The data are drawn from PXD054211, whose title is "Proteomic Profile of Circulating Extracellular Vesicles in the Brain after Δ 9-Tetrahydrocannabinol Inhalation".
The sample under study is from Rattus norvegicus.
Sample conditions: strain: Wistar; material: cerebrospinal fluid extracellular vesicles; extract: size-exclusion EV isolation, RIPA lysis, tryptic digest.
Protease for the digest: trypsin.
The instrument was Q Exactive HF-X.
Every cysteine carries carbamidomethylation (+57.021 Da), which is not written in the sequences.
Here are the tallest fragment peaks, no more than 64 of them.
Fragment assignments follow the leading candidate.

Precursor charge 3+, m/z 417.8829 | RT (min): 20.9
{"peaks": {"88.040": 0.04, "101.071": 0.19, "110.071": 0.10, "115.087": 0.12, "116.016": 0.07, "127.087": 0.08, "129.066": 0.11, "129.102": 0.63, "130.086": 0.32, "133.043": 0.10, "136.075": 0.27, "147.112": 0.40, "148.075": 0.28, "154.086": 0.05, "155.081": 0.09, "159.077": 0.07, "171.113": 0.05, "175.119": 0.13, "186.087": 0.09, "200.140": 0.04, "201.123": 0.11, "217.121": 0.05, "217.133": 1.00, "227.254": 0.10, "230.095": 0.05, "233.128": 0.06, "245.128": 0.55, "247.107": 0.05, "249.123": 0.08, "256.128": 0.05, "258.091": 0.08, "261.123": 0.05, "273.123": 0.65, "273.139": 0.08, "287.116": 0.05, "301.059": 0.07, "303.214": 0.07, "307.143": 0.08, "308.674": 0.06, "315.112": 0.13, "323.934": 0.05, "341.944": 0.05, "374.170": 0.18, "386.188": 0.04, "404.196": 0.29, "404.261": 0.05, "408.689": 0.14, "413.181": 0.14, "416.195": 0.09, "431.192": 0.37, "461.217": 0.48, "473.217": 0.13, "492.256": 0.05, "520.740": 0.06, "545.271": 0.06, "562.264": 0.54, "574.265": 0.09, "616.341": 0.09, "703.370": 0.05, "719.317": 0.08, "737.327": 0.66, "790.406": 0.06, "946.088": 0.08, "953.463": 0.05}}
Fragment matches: 175.12 (y(1) +R) | 303.21 (y(2) +K) | 404.26 (y(3) +T) | 616.34 (y(5) +PD) | 308.67 (y(5)++) | 703.37 (y(6) +S) | 790.41 (y(7) +S) | 953.46 (y(8) +Y) | 171.11 (b(2) +LG) | 88.04 (D immonium) | 101.07 (Q immonium) | 136.08 (Y immonium)
Suggested sequence: LGQYSSPDTKR
Estimated probability: 90%
Not ruled out: none
PTMs: none
Monoisotopic mass: 1250.6255 Da
Error: +1.1 ppm
Bonds covered: 8 of 10
Observed mass: 1250.627 Da
Order not fixed by the main ion series: L1-G2, P7-D8